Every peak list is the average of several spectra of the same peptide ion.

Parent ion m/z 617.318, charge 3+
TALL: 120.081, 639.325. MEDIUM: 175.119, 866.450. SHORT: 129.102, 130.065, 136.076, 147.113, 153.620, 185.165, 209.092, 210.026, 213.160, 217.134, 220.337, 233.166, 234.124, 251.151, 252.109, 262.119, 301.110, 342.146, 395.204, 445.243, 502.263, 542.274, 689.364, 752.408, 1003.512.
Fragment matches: 175.119 y1 | 395.204 y3 | 542.274 y4 | 639.325 y5 | 752.408 y6 | 866.450 y7 | 1003.512 y8 | 502.263 y8^2 | 689.364 y11^2 | 342.146 b3-18 | 234.124 int. NF-28 | 251.151 int. LH | 252.109 int. HN | 262.119 int. NF | 120.081 imm(F) | 136.076 imm(Y)
Best candidate: Q[-17.0265]TFINFLHNLPFYGR
Certainty: 99%
PTMs: cyclisation to pyroglutamate on Q1
Intensity explained: 75%
Bond coverage: 8 of 14
Organism: Escherichia coli

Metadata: Sample source (organism): Escherichia coli. The peptide ions were fragmented by HCD.